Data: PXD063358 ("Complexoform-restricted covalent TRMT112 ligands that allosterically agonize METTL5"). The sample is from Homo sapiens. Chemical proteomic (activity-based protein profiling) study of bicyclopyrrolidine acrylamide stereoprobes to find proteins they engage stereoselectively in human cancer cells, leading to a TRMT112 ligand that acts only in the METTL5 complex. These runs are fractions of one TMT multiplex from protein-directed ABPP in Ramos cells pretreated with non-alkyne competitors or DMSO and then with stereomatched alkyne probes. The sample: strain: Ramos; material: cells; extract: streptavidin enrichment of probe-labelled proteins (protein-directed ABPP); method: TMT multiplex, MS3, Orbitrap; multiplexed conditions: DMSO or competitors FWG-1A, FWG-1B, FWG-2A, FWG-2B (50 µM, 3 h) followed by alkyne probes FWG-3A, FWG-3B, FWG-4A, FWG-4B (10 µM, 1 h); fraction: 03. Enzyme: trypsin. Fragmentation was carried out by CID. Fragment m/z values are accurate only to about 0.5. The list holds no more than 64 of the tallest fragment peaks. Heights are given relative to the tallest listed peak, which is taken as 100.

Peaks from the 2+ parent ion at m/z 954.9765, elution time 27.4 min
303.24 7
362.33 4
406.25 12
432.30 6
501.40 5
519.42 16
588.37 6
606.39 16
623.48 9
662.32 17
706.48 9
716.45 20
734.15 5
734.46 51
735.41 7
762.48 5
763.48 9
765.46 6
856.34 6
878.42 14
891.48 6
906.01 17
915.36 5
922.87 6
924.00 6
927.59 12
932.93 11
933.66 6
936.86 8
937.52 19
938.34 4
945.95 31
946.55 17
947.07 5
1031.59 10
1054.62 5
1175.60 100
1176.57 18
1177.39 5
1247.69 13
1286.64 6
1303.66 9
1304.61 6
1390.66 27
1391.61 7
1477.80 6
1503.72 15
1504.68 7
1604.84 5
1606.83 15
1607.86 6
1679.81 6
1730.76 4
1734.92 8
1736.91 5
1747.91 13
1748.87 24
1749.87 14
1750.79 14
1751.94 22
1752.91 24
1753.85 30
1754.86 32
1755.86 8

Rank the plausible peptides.
[TMTpro]-TLSQPEASETEEQR
ID confidence: 99%

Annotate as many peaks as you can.
303.24 y2, 406.25 b1, 432.30 y3, 501.40 b2-H2O, 519.42 b2, 588.37 b3-H2O, 606.39 b3, 662.32 y5, 706.48 a4, 716.45 b4-H2O, 734.46 b4, 735.41 b4 M+1, 878.42 y7, 945.95 p-H2O^2, 1031.59 b7, 1175.60 y10, 1176.57 y10 M+1, 1247.69 b9, 1286.64 y11-NH3, 1303.66 y11, 1304.61 y11 M+1, 1390.66 y12, 1391.61 y12 M+1, 1477.80 b11, 1503.72 y13, 1504.68 y13 M+1, 1606.83 b12, 1607.86 b12 M+1, 1734.92 b13

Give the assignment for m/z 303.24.
Ion y2 is the peak at m/z 303.24: the last 2 residues (QR), charge 1+.

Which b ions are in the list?
b1, b2, b3, b4, b7, b9, b11, b12 and b13.

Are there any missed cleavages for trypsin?
The peptide contains none.

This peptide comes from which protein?
Centrosomal protein of 72 kDa (CEP72, Q9P209), residues 380 to 393.